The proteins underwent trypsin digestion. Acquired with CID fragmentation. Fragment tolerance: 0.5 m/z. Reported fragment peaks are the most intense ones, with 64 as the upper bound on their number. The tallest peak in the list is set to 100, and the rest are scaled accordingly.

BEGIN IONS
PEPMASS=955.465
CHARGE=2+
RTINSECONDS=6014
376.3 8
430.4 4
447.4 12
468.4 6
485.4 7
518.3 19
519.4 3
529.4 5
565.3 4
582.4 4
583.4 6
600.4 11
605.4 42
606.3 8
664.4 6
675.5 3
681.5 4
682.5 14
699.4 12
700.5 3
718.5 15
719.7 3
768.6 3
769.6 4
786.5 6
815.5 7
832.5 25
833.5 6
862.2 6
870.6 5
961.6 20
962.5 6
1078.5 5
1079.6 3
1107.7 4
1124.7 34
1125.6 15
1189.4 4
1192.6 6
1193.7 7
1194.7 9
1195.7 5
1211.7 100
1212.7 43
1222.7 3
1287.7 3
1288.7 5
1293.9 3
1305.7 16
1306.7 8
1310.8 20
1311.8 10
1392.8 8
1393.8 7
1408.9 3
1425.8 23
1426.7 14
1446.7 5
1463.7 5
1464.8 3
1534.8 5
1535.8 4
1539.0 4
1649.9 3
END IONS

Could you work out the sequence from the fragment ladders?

The precursor sits at m/z 955.465 with charge 2+, so the neutral mass is 1908.915 Da.

From a start of water plus a proton (19.018), the y ions read from the C-terminal end:
y? 376.3: +357.3 = residues not identified by this step
y? 447.4: +71.1 = A
y? 518.3: +70.9 = A
y? 605.4: +87.1 = S
y? 718.5: +113.1 = L/I
y? 832.5: +114.0 = N
y? 961.6: +129.1 = E
y? 1124.7: +163.1 = Y
y? 1211.7: +87.0 = S
y? 1310.8: +99.1 = V
y? 1425.8: +115.0 = D
y? 1539.0: +113.2 = L/I
Gap between the last y ion and the whole peptide (MH+): 370.9 = residues not identified by this step

The b ions, taken from the N-terminus, build up from a proton (1.007):
b? 485.4: +484.4 = residues not identified by this step
b? 600.4: +115.0 = D
b? 699.4: +99.0 = V
b? 786.5: +87.1 = S
b? 1078.5: +292.0 = perhaps E + Y (order unknown)
b? 1192.6: +114.1 = N
b? 1305.7: +113.1 = L/I
b? 1392.8: +87.1 = S
b? 1463.7: +70.9 = A
b? 1534.8: +71.1 = A
Gap from the last b ion to MH+ - H2O: 357.1 = residues not identified by this step

These singly charged ions give only part of the sequence: <370.9>LDVSYENLSAA<357.3>. I and L are not distinguished.

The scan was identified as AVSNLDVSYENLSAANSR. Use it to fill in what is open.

The gap of 370.9 is AVSN, calculated 371.180.
The gap of 357.3 is NSR, calculated 357.176.
The whole peptide comes to 1908.918 Da, against 1908.915 measured.

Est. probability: 99%
Labelled peaks: y11+ at 1211.7, y11+ isotope at 1212.7, y6+ at 605.4, y10+ at 1124.7, y8+ at 832.5, y13+ at 1425.8, y9+ at 961.6, y12+ at 1310.8, y5+ at 518.3, b12+ at 1305.7, y10+ isotope at 1125.6, y7+ at 718.5, b7-NH3+ at 682.5, y13+ isotope at 1426.7, y4+ at 447.4, b7+ at 699.4, b6+ at 600.4, y12+ isotope at 1311.8, y11-NH3+ at 1194.7, b12+ isotope at 1306.7, b13+ at 1392.8, y3+ at 376.3, y6+ isotope at 606.3, y11-H2O+ at 1193.7, y8-NH3+ at 815.5, b5+ at 485.4, b13+ isotope at 1393.8, b6-NH3+ at 583.4, b8+ at 786.5, y9+ isotope at 962.5, b5-NH3+ at 468.4, y8+ isotope at 833.5, b11+ at 1192.6, b10+ at 1078.5, b14+ at 1463.7, b12-NH3+ at 1288.7, b14-NH3+ at 1446.7, b15+ at 1534.8, y16++ at 870.6, y11-NH3+ isotope at 1195.7, y10-NH3+ at 1107.7, y4-NH3+ at 430.4, b8-NH3+ at 769.6, b7-H2O+ at 681.5, b6-H2O+ at 582.4, y14+ at 1539.0, b15+ isotope at 1535.8, b8-H2O+ at 768.6, b10+ isotope at 1079.6, b14+ isotope at 1464.8, y5+ isotope at 519.4, y7+ isotope at 719.7, b12-H2O+ at 1287.7